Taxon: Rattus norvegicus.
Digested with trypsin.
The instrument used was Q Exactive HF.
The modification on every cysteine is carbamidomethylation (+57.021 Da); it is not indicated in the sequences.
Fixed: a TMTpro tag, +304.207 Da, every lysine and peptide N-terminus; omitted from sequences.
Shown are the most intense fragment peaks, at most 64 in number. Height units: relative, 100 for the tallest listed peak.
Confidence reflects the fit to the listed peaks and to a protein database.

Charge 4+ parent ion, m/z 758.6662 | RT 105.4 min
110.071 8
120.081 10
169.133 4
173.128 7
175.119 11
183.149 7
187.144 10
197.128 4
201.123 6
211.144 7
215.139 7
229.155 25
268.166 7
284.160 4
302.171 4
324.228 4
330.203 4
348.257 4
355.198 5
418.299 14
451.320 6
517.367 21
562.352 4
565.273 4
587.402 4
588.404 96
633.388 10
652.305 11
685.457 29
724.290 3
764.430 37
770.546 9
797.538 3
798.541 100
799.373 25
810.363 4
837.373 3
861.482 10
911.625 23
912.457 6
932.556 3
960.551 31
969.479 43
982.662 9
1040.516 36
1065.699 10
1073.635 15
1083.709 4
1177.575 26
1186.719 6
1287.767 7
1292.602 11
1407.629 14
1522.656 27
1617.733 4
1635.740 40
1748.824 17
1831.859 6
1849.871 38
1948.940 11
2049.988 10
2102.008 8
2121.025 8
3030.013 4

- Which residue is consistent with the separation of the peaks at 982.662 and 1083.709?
  That is a gap of 101.047, so it matches threonine (T) (residue mass 101.048).

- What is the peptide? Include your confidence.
  LVAPLLATVTILDDDHAGIFSFQDR, probability 99%

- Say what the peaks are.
  b5 (798.54), b3 (588.40), y8 (969.48), y14 (1635.74), y16 (1849.87), y9 (1040.52), b4 (685.46), y13 (1522.66), y10 (1177.58), y6 (799.37), b6 (911.63), b2 (517.37), y15 (1748.82), b1 (418.30), y12 (1407.63), y11 (1292.60), y1 (175.12), y5 (652.31), y17 (1948.94), Imm-F (120.08), y18 (2049.99), b8-H2O (1065.70), internal-TI-CO (187.14), b7 (982.66), a5 (770.55), Imm-H (110.07), y19 (2121.03), internal-PL-CO (183.15), internal-VAP (268.17), internal-TI (215.14), internal-TV-CO (173.13), internal-PL (211.14), y7 (912.46), y16-H2O (1831.86), internal-TV (201.12), internal-TVT (302.17), b8 (1083.71), internal-TVT-H2O (284.16), y4 (565.27), internal-TI-H2O (197.13), internal-PLL (324.23), y14-H2O (1617.73)

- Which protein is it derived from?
  Sodium/calcium exchanger 2 (Slc8a2, P48768), residues 506 to 530.

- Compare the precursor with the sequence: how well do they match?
  Calc. m/z 758.6660, error +0.2 ppm.

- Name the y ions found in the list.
  y1, y4, y5, y6, y7, y8, y9, y10, y11, y12, y13, y14, y15, y16, y17, y18 and y19.

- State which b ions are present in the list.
  b1, b2, b3, b4, b5, b6, b7 and b8.